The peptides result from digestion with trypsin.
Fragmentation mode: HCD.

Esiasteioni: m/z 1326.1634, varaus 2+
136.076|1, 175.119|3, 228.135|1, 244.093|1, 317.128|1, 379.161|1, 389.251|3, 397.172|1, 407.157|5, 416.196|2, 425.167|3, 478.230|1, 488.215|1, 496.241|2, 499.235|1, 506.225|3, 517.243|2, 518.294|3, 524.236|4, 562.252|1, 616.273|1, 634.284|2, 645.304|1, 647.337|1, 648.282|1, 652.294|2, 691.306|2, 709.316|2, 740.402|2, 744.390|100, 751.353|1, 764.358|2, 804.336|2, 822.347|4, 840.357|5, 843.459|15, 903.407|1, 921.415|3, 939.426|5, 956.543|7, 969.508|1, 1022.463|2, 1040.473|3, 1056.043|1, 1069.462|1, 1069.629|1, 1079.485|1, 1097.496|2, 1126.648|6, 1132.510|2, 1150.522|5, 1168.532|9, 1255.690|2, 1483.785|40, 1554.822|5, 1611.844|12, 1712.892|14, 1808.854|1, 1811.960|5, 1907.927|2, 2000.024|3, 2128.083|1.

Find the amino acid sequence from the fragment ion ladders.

With m/z 1326.1634 and charge 2+, the precursor has a neutral mass of 2650.312 Da.

y series, C-terminal end first, starting from the mass of water plus a proton (19.018):
y1 175.119: +156.101 = R
y3 389.251: +214.132 = possibly L/I + T
y4 518.294: +129.043 = E
y5 647.337: +129.043 = E
y6 744.390: +97.053 = P
y7 843.459: +99.069 = V
y8 956.543: +113.084 = L/I
y9 1069.629: +113.086 = L/I
y10 1126.648: +57.019 = G
y11 1255.690: +129.042 = E
y13 1483.785: +228.095 = possibly D + L/I, or E + V, or M + P, or N + N
y14 1554.822: +71.037 = A
y15 1611.844: +57.022 = G
y16 1712.892: +101.048 = T
y17 1811.960: +99.068 = V
y19 2000.024: +188.064 = possibly G + M, or S + T
y20 2128.083: +128.059 = Q
How far from the last y ion to MH+? 523.24 = residues not identified by this step

b-ion ladder, read starting at the N-terminus, from a single proton (1.007):
b? 425.167: +424.160 = residues not identified by this step
b? 524.236: +99.069 = V
b? 652.294: +128.058 = Q
b? 709.316: +57.022 = G
b? 840.357: +131.041 = M
b? 939.426: +99.069 = V
b? 1040.473: +101.047 = T
b? 1097.496: +57.023 = G
b? 1168.532: +71.036 = A
b? 1808.854: +640.322 = residues not identified by this step
b? 1907.927: +99.073 = V

Combined: (424.160 Da)VQGMVTGA(228.095 Da)EGLLVPEE(214.132 Da)R. These steps give only the mass of each gap. Read L as L or I.

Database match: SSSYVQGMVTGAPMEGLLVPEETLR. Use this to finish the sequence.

SSSY weighs 424.159, for the gap of 424.160.
PM weighs 228.093, for the gap of 228.095.
TL weighs 214.132, for the gap of 214.132.
The whole peptide comes to 2650.298 Da, against 2650.312 measured.

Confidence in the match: secure
Assignments:
m/z 136.08: immonium Y
m/z 175.12: y1
m/z 228.14: int. VQ
m/z 244.09: b3-H2O
m/z 317.13: int. QGM
m/z 389.25: y3
m/z 397.17: a4
m/z 407.16: b4-H2O
m/z 416.20: int. VQGM
m/z 425.17: b4
m/z 478.23: int. SYVQ
m/z 496.24: a5
m/z 506.23: b5-H2O
m/z 518.29: y4
m/z 524.24: b5
m/z 634.28: b6-H2O
m/z 647.34: y5
m/z 652.29: b6
m/z 691.31: b7-H2O
m/z 709.32: b7
m/z 744.39: y6
m/z 822.35: b8-H2O
m/z 840.36: b8
m/z 843.46: y7
m/z 921.42: b9-H2O
m/z 939.43: b9
m/z 956.54: y8
m/z 1022.46: b10-H2O
m/z 1040.47: b10
m/z 1069.63: y9
m/z 1079.49: b11-H2O
m/z 1097.50: b11
m/z 1126.65: y10
m/z 1150.52: b12-H2O
m/z 1168.53: b12
m/z 1255.69: y11
m/z 1483.79: y13
m/z 1554.82: y14
m/z 1611.84: y15
m/z 1712.89: y16
m/z 1808.85: b18
m/z 1811.96: y17
m/z 1907.93: b19
m/z 2000.02: y19
m/z 2128.08: y20